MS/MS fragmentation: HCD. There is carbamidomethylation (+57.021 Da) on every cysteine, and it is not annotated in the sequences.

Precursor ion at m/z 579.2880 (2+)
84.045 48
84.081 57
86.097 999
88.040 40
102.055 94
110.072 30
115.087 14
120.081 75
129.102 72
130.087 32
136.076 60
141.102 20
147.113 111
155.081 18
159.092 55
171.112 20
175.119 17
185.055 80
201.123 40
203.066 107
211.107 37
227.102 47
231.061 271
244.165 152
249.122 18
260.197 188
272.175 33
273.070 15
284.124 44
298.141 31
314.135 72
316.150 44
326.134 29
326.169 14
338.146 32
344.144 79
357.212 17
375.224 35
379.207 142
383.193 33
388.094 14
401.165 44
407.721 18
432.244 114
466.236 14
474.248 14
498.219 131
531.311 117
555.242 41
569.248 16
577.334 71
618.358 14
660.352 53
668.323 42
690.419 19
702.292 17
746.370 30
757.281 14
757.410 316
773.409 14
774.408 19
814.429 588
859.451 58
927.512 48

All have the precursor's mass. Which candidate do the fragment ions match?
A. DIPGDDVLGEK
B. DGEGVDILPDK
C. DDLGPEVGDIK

C fits best.

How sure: 99%
Ions assigned: 147.113 y1+, 260.197 y2+, 375.224 y3+, 432.244 y4+, 531.311 y5+, 660.352 y6+, 757.410 y7+, 379.207 y7++, 814.429 y8+, 407.721 y8++, 927.512 y9+, 231.061 b2+, 344.144 b3+, 401.165 b4+, 498.219 b5+, 129.102 y1-H2O+, 130.087 y1-NH3+, 357.212 y3-H2O+, 326.134 b3-H2O+, 88.040 a1+, 203.066 a2+, 316.150 a3+, 155.081 int. GP, 171.112 int. LG, 227.102 int. PE, 284.124 int. GPE, 326.169 int. PEV, 383.193 int. DLGP, 84.045 imm. E-H2O, 84.081 imm. K-NH3, 86.097 imm. L/I, 102.055 imm. E